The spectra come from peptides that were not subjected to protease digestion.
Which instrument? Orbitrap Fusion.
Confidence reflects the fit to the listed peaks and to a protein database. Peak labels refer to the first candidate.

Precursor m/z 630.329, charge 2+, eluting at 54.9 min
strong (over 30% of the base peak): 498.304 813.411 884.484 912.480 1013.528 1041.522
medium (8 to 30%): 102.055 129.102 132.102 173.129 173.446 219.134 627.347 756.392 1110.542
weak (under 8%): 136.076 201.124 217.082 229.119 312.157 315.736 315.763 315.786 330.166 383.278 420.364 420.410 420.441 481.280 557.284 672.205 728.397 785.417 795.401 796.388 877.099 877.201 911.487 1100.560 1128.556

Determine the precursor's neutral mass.
Taking the proton mass 1.00728 off the m/z and then multiplying by 2 gives 1258.643 Da.

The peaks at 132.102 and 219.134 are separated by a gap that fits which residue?
Gap: 87.032 | Match: serine (S) | Residue mass: 87.032

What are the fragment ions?
Imm-E	102.055
y1	132.102
y2-H2O	201.124
int. ES	217.082
y2	219.134
int. ID	229.119
y3-H2O	330.166
b3	383.278
b4-NH3	481.280
b4	498.304
b5	627.347
a6	728.397
b6	756.392
a7	785.417
b7-H2O	795.401
b7-NH3	796.388
b7	813.411
a8	884.484
b8	912.480
a9	1013.528
b9	1041.522
a10	1100.560
b10-H2O	1110.542
b10	1128.556

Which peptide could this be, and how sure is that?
{"RIIDEEGVESI": "confident"}

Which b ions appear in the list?
b3, b4, b5, b6, b7, b8, b9 and b10.

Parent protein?
Kinesin-like protein KIF21A (KIF21A, Q7Z4S6), residues 408 to 418.

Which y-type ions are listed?
y1 and y2.

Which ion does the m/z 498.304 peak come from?
Ion: b4. m/z: 498.304. Corresponds to the first 4 residues (RIID), charge 1+.